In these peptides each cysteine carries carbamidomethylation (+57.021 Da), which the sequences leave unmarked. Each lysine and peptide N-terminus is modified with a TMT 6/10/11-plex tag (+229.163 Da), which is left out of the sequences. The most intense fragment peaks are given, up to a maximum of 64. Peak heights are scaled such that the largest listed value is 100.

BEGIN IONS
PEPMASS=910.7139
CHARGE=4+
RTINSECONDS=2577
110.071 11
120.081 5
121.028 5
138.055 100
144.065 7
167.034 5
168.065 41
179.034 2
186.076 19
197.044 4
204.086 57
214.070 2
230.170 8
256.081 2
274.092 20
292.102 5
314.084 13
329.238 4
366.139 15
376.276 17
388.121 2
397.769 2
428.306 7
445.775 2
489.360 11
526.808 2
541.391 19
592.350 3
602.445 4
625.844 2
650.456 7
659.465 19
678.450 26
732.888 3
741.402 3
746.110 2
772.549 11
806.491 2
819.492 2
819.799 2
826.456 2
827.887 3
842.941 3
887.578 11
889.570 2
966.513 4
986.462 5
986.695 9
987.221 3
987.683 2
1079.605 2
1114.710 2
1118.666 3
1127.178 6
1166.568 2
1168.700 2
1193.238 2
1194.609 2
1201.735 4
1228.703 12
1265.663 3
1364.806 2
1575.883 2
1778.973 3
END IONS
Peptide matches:
#1 VVLHPN[Glycan:HexNAc3Hex3NeuAc1]YSQVDIGLIK (90%)
Modified residues: an N-glycan of composition HexNAc3Hex3NeuAc1 on N6
Chemical formula: C152[13C]8H261N27[15N]2O65
Calculated mass: 3638.8218 Da
Precursor mass error: +1.3 ppm
Intensity explained: 81%
Backbone bonds with an ion: 13 of 15
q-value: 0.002
Observed mass: 3638.826 Da
Residues whose order the peaks leave open: P5-N6, Q9-V10
Fragment annotation: 110.071 -> immonium H | 138.055 -> HexNAc fragment | 144.065 -> HexNAc fragment | 168.065 -> HexNAc-2H2O | 186.076 -> HexNAc-H2O | 204.086 -> HexNAc | 230.170 -> intact tag | 274.092 -> NeuAc-H2O | 292.102 -> NeuAc | 329.238 -> b1 | 366.139 -> HexHexNAc | 376.276 -> y1 | 428.306 -> b2 | 489.360 -> y2 | 526.808 -> b7++ | 541.391 -> b3 | 602.445 -> y3 | 625.844 -> b9-NH3++ | 650.456 -> a4 | 659.465 -> y4 | 678.450 -> b4 | 732.888 -> b11-NH3++ | 741.402 -> b11++ | 772.549 -> y5 | 826.456 -> b13++ | 887.578 -> y6 | 1114.710 -> y8 | 1127.178 -> Y0++ | 1201.735 -> y9 | 1228.703 -> Y1++ | 1364.806 -> y10 | 1575.883 -> y12

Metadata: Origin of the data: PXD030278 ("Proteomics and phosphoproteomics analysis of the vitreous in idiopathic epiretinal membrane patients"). This one is from Homo sapiens. The sample: material: vitreous humor. The digesting enzyme was trypsin. Measured on Orbitrap Exploris 480 (HCD).